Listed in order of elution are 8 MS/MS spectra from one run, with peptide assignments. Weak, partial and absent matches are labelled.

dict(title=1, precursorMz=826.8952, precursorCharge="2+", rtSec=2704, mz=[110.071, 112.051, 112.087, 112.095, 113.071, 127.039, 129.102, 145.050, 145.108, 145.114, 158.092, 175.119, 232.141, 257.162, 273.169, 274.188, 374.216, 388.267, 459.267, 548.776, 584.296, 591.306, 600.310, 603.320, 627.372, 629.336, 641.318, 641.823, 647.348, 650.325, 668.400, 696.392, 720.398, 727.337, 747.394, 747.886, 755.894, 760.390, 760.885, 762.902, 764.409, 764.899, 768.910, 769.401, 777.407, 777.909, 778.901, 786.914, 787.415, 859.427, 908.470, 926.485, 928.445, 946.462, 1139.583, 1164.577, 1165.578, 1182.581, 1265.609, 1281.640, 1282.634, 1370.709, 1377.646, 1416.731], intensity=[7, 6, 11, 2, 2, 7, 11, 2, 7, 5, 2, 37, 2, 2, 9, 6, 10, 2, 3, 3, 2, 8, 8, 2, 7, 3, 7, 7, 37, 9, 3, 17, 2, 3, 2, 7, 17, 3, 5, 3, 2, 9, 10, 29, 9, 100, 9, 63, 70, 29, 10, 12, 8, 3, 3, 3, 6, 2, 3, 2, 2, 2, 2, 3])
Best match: (itraq4)-QTPRS(ph)PDSTANVR (0.98)
Peak annotations: 112.087 immonium R-NH3, 145.108 whole tag, 158.092 y1-NH3+, 175.119 y1+, 257.162 y2-NH3+, 273.169 b1+, 274.188 y2+, 374.216 b2+, 459.267 y4+, 548.776 b9-H3PO4++, 584.296 b10-H3PO4++, 591.306 y11-H3PO4++, 627.372 b4+, 629.336 y6-H2O+, 641.318 b11-H3PO4++, 641.823 y12-H3PO4++, 647.348 y6+, 696.392 b5-H3PO4+, 777.909 prec-H3PO4++, 859.427 y8+, 908.470 b7-H3PO4+, 928.445 y9-H3PO4+, 1281.640 b11-H3PO4+, 1282.634 b11-H3PO4+ iso1

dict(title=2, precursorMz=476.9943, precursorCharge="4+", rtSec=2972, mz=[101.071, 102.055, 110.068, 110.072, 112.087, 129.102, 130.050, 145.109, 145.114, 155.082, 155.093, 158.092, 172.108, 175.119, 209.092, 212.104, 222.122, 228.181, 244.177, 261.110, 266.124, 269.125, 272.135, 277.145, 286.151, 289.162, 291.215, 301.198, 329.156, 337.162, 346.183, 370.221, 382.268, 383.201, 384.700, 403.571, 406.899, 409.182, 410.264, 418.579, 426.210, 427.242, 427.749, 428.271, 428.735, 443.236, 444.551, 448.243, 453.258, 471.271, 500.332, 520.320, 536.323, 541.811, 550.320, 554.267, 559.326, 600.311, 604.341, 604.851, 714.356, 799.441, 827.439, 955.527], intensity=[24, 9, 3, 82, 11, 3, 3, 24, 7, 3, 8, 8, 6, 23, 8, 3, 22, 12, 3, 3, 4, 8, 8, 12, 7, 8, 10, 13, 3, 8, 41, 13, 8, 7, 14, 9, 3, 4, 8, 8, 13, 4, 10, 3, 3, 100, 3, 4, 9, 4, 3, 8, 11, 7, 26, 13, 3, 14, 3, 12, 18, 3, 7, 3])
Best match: (itraq4)-VGS(ph)TENIK(itraq4)HQPGGGR (0.90) / (itraq4)-VGST(ph)ENIK(itraq4)HQPGGGR (0.05)
Localization is not certain.
Peak annotations, assuming the first: 101.071 immonium Q, 102.055 immonium E, 110.072 immonium H, 112.087 immonium R-NH3, 145.109 whole tag, 155.082 internal PG, 158.092 y1-NH3+, 175.119 y1+, 212.104 internal PGG, 222.122 y5++, 244.177 b1+, 266.124 internal HQ, 269.125 internal PGGG, 272.135 y3-NH3+, 286.151 y6++, 289.162 y3+, 301.198 b2+, 329.156 y4-NH3+, 346.183 y4+, 370.221 b3-H3PO4+, 382.268 internal K(itraq4)H-CO, 410.264 internal K(itraq4)H, 426.210 y5-NH3+, 443.236 y5+, 471.271 b4-H3PO4+, 500.332 internal NIK(itraq4), 550.320 b8-H3PO4++, 554.267 y6-NH3+, 600.311 b5-H3PO4+, 604.341 y10++, 714.356 b6-H3PO4+, 827.439 b7-H3PO4+

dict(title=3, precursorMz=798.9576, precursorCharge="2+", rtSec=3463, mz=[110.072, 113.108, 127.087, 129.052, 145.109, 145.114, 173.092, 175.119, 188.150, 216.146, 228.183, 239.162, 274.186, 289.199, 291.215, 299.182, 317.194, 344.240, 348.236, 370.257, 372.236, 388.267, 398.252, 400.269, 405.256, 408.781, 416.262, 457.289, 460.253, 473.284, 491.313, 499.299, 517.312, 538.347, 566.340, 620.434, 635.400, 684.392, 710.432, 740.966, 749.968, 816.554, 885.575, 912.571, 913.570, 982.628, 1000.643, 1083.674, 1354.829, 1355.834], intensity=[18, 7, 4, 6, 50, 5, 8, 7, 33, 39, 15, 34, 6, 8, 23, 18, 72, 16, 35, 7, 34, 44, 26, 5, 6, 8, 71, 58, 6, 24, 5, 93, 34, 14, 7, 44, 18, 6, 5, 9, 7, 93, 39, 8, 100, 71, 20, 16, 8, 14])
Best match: (itraq4)-ATVTPS(ph)PVK(itraq4)GK(itraq4) (0.95)
Peak annotations: 145.109 whole tag, 188.150 a1+, 216.146 b1+, 274.186 y1-NH3+, 289.199 a2+, 291.215 y1+, 299.182 b2-H2O+, 317.194 b2+, 348.236 y2+, 388.267 a3+, 398.252 b3-H2O+, 400.269 y5-NH3++, 408.781 y5++, 416.262 b3+, 499.299 b4-H2O+, 517.312 b4+, 620.434 y3+, 749.968 prec-H3PO4++, 816.554 y5+, 885.575 y6-H3PO4+, 982.628 y7-H3PO4+, 1083.674 y8-H3PO4+

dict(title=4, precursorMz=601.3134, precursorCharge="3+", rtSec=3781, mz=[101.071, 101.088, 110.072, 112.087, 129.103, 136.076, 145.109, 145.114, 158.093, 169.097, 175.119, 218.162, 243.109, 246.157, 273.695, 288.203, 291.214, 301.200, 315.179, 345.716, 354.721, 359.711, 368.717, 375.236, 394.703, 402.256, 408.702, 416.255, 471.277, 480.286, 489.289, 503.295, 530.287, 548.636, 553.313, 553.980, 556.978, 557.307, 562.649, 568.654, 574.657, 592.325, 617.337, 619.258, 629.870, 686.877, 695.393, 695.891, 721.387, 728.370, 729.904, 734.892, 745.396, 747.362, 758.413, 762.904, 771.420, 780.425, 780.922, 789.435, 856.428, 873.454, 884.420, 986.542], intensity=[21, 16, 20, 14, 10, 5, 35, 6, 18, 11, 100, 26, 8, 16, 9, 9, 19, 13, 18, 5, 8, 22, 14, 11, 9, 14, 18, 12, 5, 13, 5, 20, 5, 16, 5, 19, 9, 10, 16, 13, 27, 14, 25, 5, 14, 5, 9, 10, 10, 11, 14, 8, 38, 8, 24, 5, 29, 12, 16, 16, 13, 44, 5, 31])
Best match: (itraq4)-TS(ph)MK(itraq4)IQQNQSIR (0.95)
Peak annotations: 101.071 immonium Q, 112.087 immonium R-NH3, 145.109 whole tag, 158.093 y1-NH3+, 175.119 y1+, 218.162 a1+, 243.109 internal QN, 246.157 b1+, 288.203 y2+, 315.179 b2-H3PO4+, 359.711 b4-H3PO4++, 375.236 y3+, 408.702 b4++, 416.255 b5-H3PO4++, 480.286 b6-H3PO4++, 503.295 y4+, 568.654 prec-H3PO4+++, 617.337 y5+, 629.870 y9++, 686.877 y10-NH3++, 695.393 y10++, 695.891 y10++ iso1, 728.370 y6-NH3+, 729.904 y11-H3PO4++, 745.396 y6+, 856.428 y7-NH3+, 873.454 y7+, 986.542 y8+

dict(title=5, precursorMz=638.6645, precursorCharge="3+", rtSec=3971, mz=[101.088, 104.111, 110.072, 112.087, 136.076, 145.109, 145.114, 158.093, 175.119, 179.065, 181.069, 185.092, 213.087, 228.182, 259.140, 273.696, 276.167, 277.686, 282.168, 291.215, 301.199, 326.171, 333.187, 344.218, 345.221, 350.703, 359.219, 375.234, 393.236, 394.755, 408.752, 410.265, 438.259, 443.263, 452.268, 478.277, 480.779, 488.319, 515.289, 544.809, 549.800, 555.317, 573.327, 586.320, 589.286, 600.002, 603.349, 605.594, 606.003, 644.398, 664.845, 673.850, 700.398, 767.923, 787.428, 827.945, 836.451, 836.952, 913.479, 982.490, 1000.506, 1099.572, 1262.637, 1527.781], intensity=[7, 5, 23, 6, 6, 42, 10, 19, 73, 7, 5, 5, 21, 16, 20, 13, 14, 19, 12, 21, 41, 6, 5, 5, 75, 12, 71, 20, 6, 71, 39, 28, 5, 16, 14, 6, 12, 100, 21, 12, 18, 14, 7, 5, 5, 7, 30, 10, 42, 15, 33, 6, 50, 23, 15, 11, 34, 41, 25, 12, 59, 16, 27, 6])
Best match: (itraq4)-HK(itraq4)YVSGS(ph)SPDLVTR (0.95)
Peak annotations: 110.072 immonium H, 112.087 immonium R-NH3, 136.076 immonium Y, 145.109 whole tag, 158.093 y1-NH3+, 175.119 y1+, 185.092 internal SP, 213.087 internal PD, 259.140 y2-NH3+, 276.167 y2+, 277.686 b2++, 282.168 b1+, 326.171 internal PDL, 350.703 y6++, 359.219 b3++, 375.234 y3+, 408.752 b4++, 443.263 b5-H2O++, 452.268 b5++, 480.779 b6++, 488.319 y4+, 515.289 b7-H3PO4++, 586.320 y5-NH3+, 603.349 y5+, 606.003 prec-H3PO4+++, 664.845 b10-H3PO4++, 700.398 y6+, 767.923 y13-H3PO4++, 787.428 y7+, 913.479 y9-H3PO4+, 1000.506 y10-H3PO4+, 1099.572 y11-H3PO4+, 1262.637 y12-H3PO4+

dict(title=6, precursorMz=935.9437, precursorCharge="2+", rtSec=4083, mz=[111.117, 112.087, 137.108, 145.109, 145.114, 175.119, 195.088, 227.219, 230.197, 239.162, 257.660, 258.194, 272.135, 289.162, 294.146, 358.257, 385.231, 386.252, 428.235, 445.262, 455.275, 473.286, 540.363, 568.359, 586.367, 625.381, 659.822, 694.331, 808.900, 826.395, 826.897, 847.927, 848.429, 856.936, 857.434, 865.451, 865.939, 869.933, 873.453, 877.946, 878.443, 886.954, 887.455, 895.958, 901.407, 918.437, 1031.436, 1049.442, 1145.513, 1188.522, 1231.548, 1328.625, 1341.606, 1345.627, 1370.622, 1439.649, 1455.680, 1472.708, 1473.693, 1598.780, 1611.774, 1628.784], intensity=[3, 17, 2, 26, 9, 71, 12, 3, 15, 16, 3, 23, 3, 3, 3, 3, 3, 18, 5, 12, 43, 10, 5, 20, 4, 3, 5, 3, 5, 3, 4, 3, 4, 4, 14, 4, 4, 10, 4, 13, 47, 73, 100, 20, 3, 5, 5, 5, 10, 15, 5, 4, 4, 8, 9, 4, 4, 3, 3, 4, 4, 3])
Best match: (itraq4)-LQS(ph)IGTENTEENRR (0.98)
Peak annotations: 112.087 immonium R-NH3, 145.109 whole tag, 175.119 y1+, 230.197 a1+, 258.194 b1+, 358.257 a2+, 386.252 b2+, 428.235 y3-NH3+, 445.262 y3+, 455.275 b3-H3PO4+, 568.359 b4-H3PO4+, 625.381 b5-H3PO4+, 659.822 y11++, 694.331 y12-H3PO4++, 886.954 prec-H3PO4++, 887.455 prec-H3PO4++ iso1, 901.407 y7-NH3+, 918.437 y7+, 1188.522 y10-NH3+, 1598.780 b13-H3PO4+

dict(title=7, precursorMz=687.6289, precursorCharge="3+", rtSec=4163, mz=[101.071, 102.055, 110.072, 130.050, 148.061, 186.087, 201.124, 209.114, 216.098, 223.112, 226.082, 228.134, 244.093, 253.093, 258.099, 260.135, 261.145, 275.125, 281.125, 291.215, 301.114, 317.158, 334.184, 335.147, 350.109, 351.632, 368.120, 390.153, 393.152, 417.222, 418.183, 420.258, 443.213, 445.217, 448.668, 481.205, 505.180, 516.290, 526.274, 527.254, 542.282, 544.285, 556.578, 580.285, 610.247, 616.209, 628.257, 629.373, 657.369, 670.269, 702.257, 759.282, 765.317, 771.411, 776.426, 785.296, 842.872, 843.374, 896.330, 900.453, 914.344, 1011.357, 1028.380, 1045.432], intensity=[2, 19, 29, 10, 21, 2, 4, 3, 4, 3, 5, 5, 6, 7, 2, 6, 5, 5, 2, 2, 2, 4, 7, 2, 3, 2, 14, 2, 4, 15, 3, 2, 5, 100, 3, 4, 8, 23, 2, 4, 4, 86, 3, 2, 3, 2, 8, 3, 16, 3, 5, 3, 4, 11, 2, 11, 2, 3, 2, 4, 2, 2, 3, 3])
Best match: (itraq4)-DGQVINETS(ph)QHHDDLE (0.55) / (itraq4)-DGQVINET(ph)SQHHDDLE (0.40)
Localization is not certain.
Peak annotations, assuming the first: 101.071 immonium Q, 102.055 immonium E, 110.072 immonium H, 130.050 y1-H2O+, 148.061 y1+, 186.087 internal GQ, 216.098 internal NE-CO, 226.082 internal NE-H2O, 228.134 internal QV, 244.093 internal NE, 253.093 internal HD, 260.135 b1+, 261.145 y2+, 275.125 internal HH, 317.158 b2+, 368.120 internal HDD, 390.153 internal HHD, 417.222 a3+, 445.217 b3+, 481.205 internal HDDL, 505.180 internal HHDD, 516.290 a4+, 526.274 b4-H2O+, 527.254 b4-NH3+, 544.285 b4+, 610.247 y5-H2O+, 628.257 y5+, 629.373 a5+, 657.369 b5+, 765.317 y6+, 771.411 b6+, 900.453 b7+

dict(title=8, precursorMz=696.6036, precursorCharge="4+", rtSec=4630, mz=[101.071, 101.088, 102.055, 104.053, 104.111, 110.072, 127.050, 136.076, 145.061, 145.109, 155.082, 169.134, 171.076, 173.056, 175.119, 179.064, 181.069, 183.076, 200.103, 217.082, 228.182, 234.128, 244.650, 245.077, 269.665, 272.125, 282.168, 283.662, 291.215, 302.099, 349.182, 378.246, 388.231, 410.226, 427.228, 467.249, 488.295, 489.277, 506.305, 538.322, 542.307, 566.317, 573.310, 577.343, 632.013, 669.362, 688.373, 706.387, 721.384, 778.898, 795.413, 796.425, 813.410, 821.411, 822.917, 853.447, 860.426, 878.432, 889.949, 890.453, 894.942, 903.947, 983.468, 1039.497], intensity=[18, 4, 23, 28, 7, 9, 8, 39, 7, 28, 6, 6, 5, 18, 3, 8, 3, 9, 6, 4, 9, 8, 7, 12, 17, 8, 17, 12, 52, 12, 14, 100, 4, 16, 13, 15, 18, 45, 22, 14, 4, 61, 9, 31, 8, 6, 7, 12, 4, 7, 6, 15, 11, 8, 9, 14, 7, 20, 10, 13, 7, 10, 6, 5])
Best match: (itraq4)-HQGVMVGMGQK(itraq4)DSYVGDEAQSK(itraq4) (0.99)
Peak annotations: 101.071 immonium Q, 102.055 immonium E, 104.053 immonium M, 110.072 immonium H, 136.076 immonium Y, 145.061 internal GD-CO, 145.109 whole tag, 173.056 internal GD, 200.103 internal AQ, 217.082 internal DE-CO, 234.128 b3++, 244.650 y3-H2O++, 245.077 internal DE, 272.125 internal VGD, 282.168 b1+, 283.662 b4++, 291.215 y1+, 302.099 internal GDE, 349.182 b5++, 378.246 y2+, 388.231 internal K(itraq4)D, 410.226 b2+, 427.228 b7++, 467.249 b3+, 488.295 y3-H2O+, 489.277 y3-NH3+, 506.305 y3+, 538.322 a4+, 566.317 b4+, 573.310 internal GQK(itraq4)D, 577.343 y4+, 688.373 y5-H2O+, 706.387 y5+, 721.384 b11++, 778.898 b12++, 796.425 b6+, 813.410 b13-H2O++, 821.411 y6+, 853.447 b7+, 860.426 y7-H2O+, 878.432 y7+, 894.942 b14-H2O++, 903.947 b14++, 1039.497 b17++

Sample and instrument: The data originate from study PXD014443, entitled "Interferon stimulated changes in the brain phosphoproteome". The biological source of the sample is Mus musculus. The sample: material: primary astrocytes; extract: singly phosphorylated peptides; fraction: 2. Proteins were proteolysed with trypsin. Tandem mass spectra were obtained on Q Exactive.